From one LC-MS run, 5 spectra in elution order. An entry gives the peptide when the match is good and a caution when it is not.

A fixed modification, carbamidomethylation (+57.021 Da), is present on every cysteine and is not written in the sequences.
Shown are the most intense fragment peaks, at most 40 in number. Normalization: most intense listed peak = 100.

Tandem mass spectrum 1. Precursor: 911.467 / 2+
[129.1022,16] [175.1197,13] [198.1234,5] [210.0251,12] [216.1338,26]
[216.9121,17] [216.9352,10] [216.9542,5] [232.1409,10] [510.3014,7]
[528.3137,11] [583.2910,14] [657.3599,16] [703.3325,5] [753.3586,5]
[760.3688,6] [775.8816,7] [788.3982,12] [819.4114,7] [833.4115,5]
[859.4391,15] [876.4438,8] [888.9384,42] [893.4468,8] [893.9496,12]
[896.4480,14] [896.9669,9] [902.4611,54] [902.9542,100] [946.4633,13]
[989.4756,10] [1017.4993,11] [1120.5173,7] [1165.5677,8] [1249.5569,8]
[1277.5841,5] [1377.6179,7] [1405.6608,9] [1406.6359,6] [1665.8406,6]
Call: unassigned

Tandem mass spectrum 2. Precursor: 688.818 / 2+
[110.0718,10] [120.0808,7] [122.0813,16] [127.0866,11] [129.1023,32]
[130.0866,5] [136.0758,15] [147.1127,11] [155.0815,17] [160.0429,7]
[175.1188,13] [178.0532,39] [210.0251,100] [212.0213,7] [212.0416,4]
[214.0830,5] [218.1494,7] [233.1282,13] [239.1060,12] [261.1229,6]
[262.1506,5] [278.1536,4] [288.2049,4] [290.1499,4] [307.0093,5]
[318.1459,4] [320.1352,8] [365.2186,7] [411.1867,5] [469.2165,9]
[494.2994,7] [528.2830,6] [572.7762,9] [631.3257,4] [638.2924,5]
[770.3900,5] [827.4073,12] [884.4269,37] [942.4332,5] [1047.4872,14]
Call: SSGPYGGGGQYFAK with an M+1 precursor - 0.90
Calculated mass: 1374.6204 Da | Intensity explained: 35% | Bonds covered: 9 of 13 | Residues whose order the peaks leave open: S1-G3, G8-Q10
Fragment matches: imm. F 120.08; y1-H2O 129.10; y1-NH3 130.09; imm. Y 136.08; y1 147.11; b3-H2O 214.08; y2 218.15; int(GPY) 318.15; y3 365.22; y4 528.28; y11^2+ 572.78; y7 770.39; y8 827.41; y9 884.43; y10 1047.49

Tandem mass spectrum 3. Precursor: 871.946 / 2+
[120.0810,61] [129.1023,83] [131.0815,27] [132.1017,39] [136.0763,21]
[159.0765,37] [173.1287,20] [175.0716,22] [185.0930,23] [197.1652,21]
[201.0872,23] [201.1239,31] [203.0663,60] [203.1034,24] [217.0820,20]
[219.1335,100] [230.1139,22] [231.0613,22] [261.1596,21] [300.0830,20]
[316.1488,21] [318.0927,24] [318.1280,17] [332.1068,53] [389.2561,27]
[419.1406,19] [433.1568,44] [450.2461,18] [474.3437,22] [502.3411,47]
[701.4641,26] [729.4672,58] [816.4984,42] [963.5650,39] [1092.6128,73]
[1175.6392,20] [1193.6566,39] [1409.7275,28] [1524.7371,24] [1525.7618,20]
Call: not identified

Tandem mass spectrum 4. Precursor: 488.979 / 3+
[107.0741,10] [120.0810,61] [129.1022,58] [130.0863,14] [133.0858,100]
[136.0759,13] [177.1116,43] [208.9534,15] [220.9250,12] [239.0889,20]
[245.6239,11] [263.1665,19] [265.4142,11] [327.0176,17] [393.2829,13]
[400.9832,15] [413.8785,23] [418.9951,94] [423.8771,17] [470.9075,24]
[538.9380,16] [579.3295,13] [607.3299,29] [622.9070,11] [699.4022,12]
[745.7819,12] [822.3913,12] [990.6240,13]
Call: none found

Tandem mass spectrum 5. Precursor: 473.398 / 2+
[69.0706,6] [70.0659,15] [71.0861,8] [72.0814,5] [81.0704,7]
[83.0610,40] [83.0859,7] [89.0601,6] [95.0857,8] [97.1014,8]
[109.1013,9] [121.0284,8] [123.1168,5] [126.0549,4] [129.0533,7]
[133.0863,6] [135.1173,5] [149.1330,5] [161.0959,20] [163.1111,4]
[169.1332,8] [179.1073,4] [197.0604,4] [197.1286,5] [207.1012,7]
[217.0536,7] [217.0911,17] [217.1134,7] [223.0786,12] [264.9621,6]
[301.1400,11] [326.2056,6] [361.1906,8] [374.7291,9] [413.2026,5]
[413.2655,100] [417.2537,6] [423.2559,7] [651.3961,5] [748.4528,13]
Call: none found

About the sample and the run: Source species: Homo sapiens. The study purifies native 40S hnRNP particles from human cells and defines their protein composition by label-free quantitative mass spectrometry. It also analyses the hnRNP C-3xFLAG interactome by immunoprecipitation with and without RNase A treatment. Protease: trypsin.